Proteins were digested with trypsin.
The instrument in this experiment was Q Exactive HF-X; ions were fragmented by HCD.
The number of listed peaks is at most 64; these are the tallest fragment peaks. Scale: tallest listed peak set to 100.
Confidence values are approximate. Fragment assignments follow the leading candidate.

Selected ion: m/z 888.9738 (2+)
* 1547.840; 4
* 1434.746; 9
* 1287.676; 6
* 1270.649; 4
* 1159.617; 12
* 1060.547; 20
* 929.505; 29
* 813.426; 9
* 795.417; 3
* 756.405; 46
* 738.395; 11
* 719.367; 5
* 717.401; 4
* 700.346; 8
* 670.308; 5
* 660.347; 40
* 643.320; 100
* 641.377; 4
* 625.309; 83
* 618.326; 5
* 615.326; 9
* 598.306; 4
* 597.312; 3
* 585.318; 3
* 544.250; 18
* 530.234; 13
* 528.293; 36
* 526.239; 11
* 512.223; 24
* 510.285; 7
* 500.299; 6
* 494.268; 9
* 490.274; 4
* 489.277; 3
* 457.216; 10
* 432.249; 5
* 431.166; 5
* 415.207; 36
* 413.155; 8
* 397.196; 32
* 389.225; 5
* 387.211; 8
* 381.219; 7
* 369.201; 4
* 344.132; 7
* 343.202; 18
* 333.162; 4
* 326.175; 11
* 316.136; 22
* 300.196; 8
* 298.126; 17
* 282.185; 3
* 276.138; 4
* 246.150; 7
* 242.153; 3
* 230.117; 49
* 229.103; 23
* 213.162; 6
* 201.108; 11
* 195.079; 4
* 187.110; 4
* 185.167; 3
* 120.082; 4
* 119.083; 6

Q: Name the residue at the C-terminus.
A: K (lysine).

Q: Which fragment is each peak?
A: 489.277 = y4, 719.367 = y6, 929.505 = y8, 1060.547 = y9, 1287.676 = y11, 1434.746 = y12, 1547.840 = y13, 230.117 = b2, 343.202 = b3, 490.274 = b4, 618.326 = b5, 717.401 = b6, 326.175 = b3-NH3, 389.225 = int. QIF, 670.308 = int. PLTEND, 120.082 = imm. F

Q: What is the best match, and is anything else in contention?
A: {"TQIFQVMPLTENDIK": "99%"}

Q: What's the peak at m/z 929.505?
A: Identity of m/z 929.505: y8 - the last 8 residues (PLTENDIK), charge 1+.

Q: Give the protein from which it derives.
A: Replication-associated recombination protein A (KII88_08660, A0AB35G1B3, Leuconostoc gelidum), residues 142 to 156; it is shared, with other genes numbering 2.

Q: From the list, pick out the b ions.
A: b2, b3, b4, b5 and b6.